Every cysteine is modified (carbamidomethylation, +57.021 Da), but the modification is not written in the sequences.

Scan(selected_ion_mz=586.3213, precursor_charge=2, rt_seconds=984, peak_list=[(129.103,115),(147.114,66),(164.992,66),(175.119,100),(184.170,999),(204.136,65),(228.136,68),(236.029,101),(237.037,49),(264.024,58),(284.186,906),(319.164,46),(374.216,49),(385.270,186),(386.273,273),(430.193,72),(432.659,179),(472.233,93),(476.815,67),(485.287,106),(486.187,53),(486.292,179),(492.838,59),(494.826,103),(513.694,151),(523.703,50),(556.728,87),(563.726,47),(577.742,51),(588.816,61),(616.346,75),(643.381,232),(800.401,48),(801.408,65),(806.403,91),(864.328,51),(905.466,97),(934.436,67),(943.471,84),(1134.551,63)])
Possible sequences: {"SDLNVPVKDGK": "90%"}
PTMs: none
Elemental formula: C50H86N14O18
Calculated monoisotopic mass: 1170.6245 Da
Share of listed intensity explained: 13%
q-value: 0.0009
Order taken from the database: S1-D2, L3-N4, P6-K8
Peak assignments: 147.114 y(1), 204.136 y(2), 319.164 y(3), 643.381 y(6), 485.287 y(9)(2+), 430.193 b(4), 129.103 y(1)-H2O

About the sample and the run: The proteins had been digested by trypsin. The instrument in this experiment was LTQ Orbitrap Elite; ions were fragmented by HCD.